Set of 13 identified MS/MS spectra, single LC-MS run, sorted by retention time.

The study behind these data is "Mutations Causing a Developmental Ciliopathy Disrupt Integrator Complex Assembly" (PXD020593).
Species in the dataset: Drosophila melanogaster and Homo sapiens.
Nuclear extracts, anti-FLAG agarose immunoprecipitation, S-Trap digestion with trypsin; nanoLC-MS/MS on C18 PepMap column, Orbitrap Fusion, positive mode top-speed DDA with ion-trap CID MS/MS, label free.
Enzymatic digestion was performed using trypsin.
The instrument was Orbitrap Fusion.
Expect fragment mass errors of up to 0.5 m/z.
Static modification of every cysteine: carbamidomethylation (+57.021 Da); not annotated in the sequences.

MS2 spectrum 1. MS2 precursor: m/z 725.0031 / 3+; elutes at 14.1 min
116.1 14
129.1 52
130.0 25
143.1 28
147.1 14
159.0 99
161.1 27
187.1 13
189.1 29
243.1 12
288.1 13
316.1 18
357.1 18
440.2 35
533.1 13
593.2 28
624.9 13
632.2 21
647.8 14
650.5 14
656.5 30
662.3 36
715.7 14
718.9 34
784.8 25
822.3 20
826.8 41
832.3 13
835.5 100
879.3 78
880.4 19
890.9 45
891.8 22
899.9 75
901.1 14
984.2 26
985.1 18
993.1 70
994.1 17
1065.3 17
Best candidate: STWETNKFNGEGGGDGGGFKK
Estimated probability: 99%
Modifications: none | Calculated monoisotopic mass: 2171.9872 Da | Mass error: +0.1 ppm
Labelled peaks:
835.5 y17(2+)
159.0 imm. W
879.3 y10
899.9 y18(2+)
993.1 y19(2+)
129.1 y1-H2O
890.9 y18-H2O(2+)
662.3 y19(3+)
440.2 y10(2+)
189.1 b2
593.2 y6
161.1 a2
784.8 y16(2+)
822.3 y9
880.4 y10 iso1
357.1 b3-H2O
1065.3 y12
147.1 y1
647.8 b11(2+)
533.1 y12(2+)

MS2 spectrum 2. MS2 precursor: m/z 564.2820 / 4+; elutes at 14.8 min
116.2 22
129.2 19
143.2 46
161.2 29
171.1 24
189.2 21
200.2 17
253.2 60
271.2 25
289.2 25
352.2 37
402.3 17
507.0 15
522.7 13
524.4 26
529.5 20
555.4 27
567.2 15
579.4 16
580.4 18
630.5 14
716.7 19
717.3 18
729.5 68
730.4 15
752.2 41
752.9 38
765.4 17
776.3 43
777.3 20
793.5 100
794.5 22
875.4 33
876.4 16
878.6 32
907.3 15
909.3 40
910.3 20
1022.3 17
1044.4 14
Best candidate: AAQVEGLGAGNELHSDVSESKR
Estimated probability: 90%
Modifications: none | Calculated monoisotopic mass: 2253.0986 Da | Mass error: +0.2 ppm
Labelled peaks:
793.5 y15(2+)
729.5 y13(2+)
253.2 b3-H2O
143.2 b2
352.2 b4-H2O
878.6 y17(2+)
271.2 b3
529.5 y15(3+)
579.4 y10(2+)
907.3 y8
567.2 y16(3+)
1044.4 y9
522.7 y9(2+)

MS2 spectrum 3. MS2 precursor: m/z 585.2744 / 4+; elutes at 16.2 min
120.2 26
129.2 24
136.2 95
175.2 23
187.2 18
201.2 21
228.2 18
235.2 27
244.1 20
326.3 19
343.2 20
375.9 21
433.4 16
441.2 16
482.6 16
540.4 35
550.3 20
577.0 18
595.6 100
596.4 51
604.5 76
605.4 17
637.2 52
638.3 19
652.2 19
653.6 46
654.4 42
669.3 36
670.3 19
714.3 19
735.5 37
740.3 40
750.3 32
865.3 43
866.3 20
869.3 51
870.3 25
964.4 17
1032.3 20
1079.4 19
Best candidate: GTSHQSAAEYVQDVDLSSCKR
Estimated probability: 99%
Modifications: only the fixed ones | Calculated monoisotopic mass: 2337.0655 Da | Mass error: +1.3 ppm
Labelled peaks:
136.2 imm. Y
604.5 y10(2+)
637.2 y5
869.3 b9
653.6 y11(2+)
865.3 y7
740.3 b8
735.5 y12(2+)
669.3 b7
540.4 y9(2+)
750.3 y6
870.3 b9 iso1
175.2 y1
375.9 y6(2+)
1032.3 b10
866.3 y7 iso1
550.3 y4
652.2 b7-NH3
1079.4 y9
638.3 y5 iso1
670.3 b7 iso1
964.4 y8
482.6 y8(2+)
433.4 y7(2+)

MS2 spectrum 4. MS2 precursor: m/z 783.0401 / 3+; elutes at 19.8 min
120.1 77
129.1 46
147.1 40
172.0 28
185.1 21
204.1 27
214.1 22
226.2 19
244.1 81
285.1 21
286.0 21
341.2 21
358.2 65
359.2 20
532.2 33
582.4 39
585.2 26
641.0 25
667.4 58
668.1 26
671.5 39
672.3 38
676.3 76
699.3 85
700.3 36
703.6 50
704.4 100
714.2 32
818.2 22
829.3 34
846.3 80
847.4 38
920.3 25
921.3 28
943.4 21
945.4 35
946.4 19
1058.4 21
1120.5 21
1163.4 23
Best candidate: KIEATGVFVNDDDNDENINPK
Estimated probability: 99%
Modifications: none | Calculated monoisotopic mass: 2346.0975 Da | Mass error: +0.4 ppm
Labelled peaks:
699.3 b7
244.1 y2
846.3 b8
120.1 imm. F
358.2 y3
147.1 y1
847.4 b8 iso1
700.3 b7 iso1
945.4 b9
829.3 y7
714.2 y6
585.2 y5
214.1 a2
943.4 y8
341.2 y3-NH3 or b7-H2O(2+)
1058.4 y9
359.2 y3 iso1
946.4 b9 iso1
226.2 y2-H2O

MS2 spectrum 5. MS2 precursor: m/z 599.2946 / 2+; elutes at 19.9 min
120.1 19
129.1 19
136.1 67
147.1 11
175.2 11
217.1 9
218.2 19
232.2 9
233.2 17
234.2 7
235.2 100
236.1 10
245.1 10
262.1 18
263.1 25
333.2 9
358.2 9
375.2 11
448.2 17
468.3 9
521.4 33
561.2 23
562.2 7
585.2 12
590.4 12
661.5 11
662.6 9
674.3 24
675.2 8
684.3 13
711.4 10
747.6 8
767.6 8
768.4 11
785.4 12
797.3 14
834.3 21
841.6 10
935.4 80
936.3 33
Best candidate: YVTCILDDAK
Estimated probability: 99%
Modifications: only the fixed ones | Calculated monoisotopic mass: 1196.5747 Da | Mass error: -0.1 ppm
Labelled peaks:
235.2 a2
935.4 y8
936.3 y8 iso1
263.1 b2
674.3 y6
561.2 y5
834.3 y7
129.1 y1-H2O
218.2 y2
448.2 y4
590.4 precursor-H2O(2+)
147.1 y1
245.1 b2-H2O
468.3 y8(2+)
333.2 y3
675.2 y6 iso1
562.2 y5 iso1

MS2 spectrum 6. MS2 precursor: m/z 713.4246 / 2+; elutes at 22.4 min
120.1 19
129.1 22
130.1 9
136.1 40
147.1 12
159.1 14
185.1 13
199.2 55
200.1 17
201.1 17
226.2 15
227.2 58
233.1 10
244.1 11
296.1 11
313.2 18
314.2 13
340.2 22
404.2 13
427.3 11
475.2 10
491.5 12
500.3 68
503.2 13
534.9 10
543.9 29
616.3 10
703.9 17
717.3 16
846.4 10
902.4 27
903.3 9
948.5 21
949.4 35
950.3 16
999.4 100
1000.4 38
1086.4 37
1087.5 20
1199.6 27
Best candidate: IILSPGQTIVTQR
Estimated probability: 99%
Modifications: none | Calculated monoisotopic mass: 1424.8351 Da | Mass error: -0.3 ppm
Labelled peaks:
999.4 y9
500.3 y9(2+)
227.2 b2
199.2 a2
1000.4 y9 iso1
1086.4 y10
543.9 y10(2+)
902.4 y8
1199.6 y11
340.2 b3
1087.5 y10 iso1
717.3 y6
503.2 y4
404.2 y3
427.3 b4
534.9 y10-H2O(2+)
616.3 y5
903.3 y8 iso1

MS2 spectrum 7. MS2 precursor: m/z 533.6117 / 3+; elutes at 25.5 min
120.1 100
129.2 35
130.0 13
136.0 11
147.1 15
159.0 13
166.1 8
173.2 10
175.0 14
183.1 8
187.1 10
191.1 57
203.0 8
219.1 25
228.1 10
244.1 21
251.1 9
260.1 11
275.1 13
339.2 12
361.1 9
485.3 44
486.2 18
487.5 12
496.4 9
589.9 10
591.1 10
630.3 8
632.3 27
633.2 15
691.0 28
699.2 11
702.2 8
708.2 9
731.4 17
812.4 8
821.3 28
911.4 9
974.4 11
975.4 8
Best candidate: AFSDGFNEVFPLKK
Estimated probability: 99%
Modifications: none | Calculated monoisotopic mass: 1597.8140 Da | Mass error: -0.5 ppm
Labelled peaks:
120.1 imm. F
191.1 a2
485.3 y4
691.0 y12(2+)
632.3 y5
219.1 b2
486.2 y4 iso1
731.4 y6
147.1 y1
633.2 y5 iso1
275.1 y2
974.4 y8
589.9 y10(2+)
361.1 b7-H2O(2+)
975.4 y8 iso1

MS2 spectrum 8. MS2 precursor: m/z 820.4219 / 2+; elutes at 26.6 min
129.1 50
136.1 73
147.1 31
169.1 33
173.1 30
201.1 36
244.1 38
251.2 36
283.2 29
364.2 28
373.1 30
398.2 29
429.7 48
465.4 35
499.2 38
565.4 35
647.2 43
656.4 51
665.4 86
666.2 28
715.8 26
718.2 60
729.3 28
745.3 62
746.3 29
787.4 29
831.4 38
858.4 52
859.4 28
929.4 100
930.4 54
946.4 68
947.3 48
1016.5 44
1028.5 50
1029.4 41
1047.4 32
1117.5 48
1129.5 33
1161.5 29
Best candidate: GGYGGMTSSISLLTAPK
Estimated probability: 90%
Modifications: none | Calculated monoisotopic mass: 1638.8287 Da | Mass error: +0.3 ppm
Labelled peaks:
929.4 y9
136.1 imm. Y
930.4 y9 iso1
129.1 y1-H2O
1117.5 y11
1016.5 y10
244.1 y2
465.4 y9(2+)
147.1 y1
398.2 y4-H2O
364.2 a5
729.3 y7

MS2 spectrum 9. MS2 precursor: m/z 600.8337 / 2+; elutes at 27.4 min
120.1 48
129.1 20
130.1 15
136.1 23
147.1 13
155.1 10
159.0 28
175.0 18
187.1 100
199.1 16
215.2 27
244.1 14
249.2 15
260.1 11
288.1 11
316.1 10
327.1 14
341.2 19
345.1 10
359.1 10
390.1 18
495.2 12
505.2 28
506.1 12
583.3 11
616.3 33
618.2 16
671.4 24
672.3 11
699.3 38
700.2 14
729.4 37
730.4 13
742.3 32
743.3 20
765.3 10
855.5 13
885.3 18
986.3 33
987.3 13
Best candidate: ENDIITLLNR
Estimated probability: 90%
Modifications: none | Calculated monoisotopic mass: 1199.6510 Da | Mass error: +1.5 ppm
Labelled peaks:
729.4 y6
616.3 y5
341.2 b3-H2O
175.0 y1
244.1 b2
730.4 y6 iso1
359.1 b3

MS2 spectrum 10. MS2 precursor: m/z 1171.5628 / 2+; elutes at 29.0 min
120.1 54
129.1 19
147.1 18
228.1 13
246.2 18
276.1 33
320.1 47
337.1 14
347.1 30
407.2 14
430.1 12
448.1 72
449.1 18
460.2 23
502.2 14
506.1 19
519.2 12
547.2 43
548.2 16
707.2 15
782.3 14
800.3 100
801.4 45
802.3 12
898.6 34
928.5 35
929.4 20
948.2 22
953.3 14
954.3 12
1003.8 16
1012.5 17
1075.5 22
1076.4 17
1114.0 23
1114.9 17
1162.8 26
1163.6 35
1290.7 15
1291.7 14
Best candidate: DGFQVCMDVSQFKPNELTVK
Estimated probability: 99%
Modifications: only the fixed ones | Calculated monoisotopic mass: 2341.1083 Da | Mass error: +1.2 ppm
Labelled peaks:
800.3 y7
448.1 b4
120.1 imm. F
320.1 b3
801.4 y7 iso1
547.2 b5
928.5 y8
898.6 y15(2+)
347.1 y3
1162.8 precursor-H2O(2+)
460.2 y4
1114.0 y19(2+)
948.2 y16(2+)
1075.5 y9
929.4 y8 iso1
246.2 y2
449.1 b4 iso1
147.1 y1
1076.4 y9 iso1
548.2 b5 iso1
1290.7 y11
707.2 b6
953.3 b8
1291.7 y11 iso1
782.3 y7-H2O
228.1 y2-H2O
519.2 a5
430.1 b4-H2O

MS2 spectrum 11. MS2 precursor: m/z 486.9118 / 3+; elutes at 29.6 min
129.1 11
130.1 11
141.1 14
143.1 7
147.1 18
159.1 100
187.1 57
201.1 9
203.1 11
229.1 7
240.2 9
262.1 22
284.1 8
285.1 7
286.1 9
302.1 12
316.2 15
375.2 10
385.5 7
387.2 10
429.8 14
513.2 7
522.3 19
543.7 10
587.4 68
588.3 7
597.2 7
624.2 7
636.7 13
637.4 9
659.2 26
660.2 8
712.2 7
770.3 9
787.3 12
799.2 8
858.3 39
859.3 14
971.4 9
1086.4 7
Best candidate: DAVSDLAQHFLDK
Estimated probability: 99%
Modifications: none | Calculated monoisotopic mass: 1457.7151 Da | Mass error: -1.0 ppm
Labelled peaks:
159.1 a2
587.4 y10(2+)
187.1 b2
858.3 y7
659.2 y5
262.1 y2
522.3 y4
147.1 y1
859.3 y7 iso1
429.8 y7(2+)
636.7 y11(2+)
787.3 y6
130.1 y1-NH3
129.1 y1-H2O
375.2 y3
543.7 y9(2+)
770.3 y6-NH3
971.4 y8
286.1 b3
660.2 y5 iso1
1086.4 y9

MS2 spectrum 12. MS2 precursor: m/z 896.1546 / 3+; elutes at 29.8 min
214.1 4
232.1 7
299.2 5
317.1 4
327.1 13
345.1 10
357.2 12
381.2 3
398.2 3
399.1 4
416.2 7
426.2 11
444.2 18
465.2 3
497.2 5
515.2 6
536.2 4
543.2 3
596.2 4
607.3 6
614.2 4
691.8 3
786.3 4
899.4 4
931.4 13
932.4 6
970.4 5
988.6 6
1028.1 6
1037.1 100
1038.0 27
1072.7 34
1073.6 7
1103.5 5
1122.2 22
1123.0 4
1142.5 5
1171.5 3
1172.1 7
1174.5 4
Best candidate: SGSIVVAPPAGAAAHLIAGDGPGIYSPLK
Estimated probability: 90%
Modifications: none | Calculated monoisotopic mass: 2685.4490 Da | Mass error: -2.6 ppm
Labelled peaks:
1037.1 y22(2+)
1072.7 y23(2+)
1122.2 y24(2+) or b25(2+)
444.2 y4 or b5
327.1 b4-H2O
931.4 y9
357.2 y3
426.2 b5-H2O or y4-H2O
345.1 b4
232.1 b3
416.2 a5
1172.1 y25(2+)
607.3 y5
988.6 y21(2+)
1028.1 y22-H2O(2+)
932.4 y9 iso1
1103.5 y11
1174.5 y12
596.2 b7-H2O
317.1 a4
614.2 b7
214.1 b3-H2O
543.2 b6

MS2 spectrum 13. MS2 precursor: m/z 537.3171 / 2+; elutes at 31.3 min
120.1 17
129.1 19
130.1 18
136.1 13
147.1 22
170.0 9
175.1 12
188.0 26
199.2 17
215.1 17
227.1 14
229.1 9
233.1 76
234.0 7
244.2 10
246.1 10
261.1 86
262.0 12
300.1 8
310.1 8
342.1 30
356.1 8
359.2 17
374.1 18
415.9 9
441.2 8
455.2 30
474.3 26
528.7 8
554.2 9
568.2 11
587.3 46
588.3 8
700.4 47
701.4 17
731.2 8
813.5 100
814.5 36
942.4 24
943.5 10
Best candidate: MELLIDLVK
Estimated probability: 99%
Modifications: none | Calculated monoisotopic mass: 1072.6202 Da | Mass error: -0.5 ppm
Labelled peaks:
813.5 y7
261.1 b2
233.1 a2
700.4 y6
587.3 y5
814.5 y7 iso1
474.3 y4
942.4 y8
147.1 y1
129.1 y1-H2O
374.1 b3
701.4 y6 iso1
359.2 y3
943.5 y8 iso1
246.1 y2
229.1 y2-NH3
356.1 b3-H2O
588.3 y5 iso1